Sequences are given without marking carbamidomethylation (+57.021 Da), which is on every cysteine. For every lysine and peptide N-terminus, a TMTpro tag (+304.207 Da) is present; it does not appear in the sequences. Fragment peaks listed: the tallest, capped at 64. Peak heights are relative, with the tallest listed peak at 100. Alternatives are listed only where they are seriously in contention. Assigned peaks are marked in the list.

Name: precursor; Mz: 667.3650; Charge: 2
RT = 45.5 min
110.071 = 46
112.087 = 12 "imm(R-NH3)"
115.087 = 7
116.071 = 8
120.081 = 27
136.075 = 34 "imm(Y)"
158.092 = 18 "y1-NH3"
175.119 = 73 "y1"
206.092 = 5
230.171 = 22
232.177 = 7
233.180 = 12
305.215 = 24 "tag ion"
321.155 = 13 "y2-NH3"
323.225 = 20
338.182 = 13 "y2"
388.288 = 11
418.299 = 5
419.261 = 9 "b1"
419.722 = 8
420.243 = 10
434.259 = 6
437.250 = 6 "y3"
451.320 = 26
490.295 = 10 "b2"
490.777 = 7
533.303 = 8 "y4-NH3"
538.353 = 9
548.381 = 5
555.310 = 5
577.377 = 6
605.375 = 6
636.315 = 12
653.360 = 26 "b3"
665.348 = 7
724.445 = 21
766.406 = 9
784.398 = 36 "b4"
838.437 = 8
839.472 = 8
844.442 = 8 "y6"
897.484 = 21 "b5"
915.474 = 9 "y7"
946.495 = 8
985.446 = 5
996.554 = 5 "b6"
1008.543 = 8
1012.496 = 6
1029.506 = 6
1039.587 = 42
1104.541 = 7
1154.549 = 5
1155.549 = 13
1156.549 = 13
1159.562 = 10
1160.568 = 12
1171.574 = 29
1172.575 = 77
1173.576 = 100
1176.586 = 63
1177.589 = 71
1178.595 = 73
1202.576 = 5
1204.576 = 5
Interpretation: NAYMLVYR (prob. 99%)
Modified residues: only the fixed ones | Chemical formula: C55[13C]7H97N13[15N]2O15S | Calculated monoisotopic mass: 1332.7185 Da | Matched intensity: 27% | Source protein: Ubiquitin carboxyl-terminal hydrolase 48 (USP48, Q86UV5) | Species: Homo sapiens | Neutral mass: 1332.715 Da

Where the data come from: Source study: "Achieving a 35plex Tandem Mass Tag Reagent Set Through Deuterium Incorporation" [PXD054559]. Sample from Homo sapiens. The sample: material: cells. Enzyme: trypsin. The fragments were produced by HCD.